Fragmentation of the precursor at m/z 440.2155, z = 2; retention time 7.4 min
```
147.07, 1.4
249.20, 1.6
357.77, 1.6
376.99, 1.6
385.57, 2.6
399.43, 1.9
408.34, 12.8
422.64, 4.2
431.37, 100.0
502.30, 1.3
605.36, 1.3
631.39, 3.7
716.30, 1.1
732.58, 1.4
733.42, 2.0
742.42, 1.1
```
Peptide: M[Oxidation]TENLQK
How sure: very high, 99%
Close rivals: none found
Modifications: oxidation on M1 | Error: -0.4 ppm | Share of listed intensity explained: 78% | Bond coverage: 3 of 6 | Organism: Bacteroides thetaiotaomicron | Measured neutral mass: 878.416 Da
Fragment annotation:
mz,ion
249.20,b2
431.37,precursor-H2O^2+
605.36,b5
631.39,y5
733.42,b6

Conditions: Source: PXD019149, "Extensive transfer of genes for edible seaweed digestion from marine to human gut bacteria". Taxonomy: Bacteroides thetaiotaomicron. Sample details: strain: 3731. Protease used: trypsin. Fragmentation: CID; instrument: LTQ Orbitrap Classic. The fragment scans are low resolution (about ±0.5 m/z).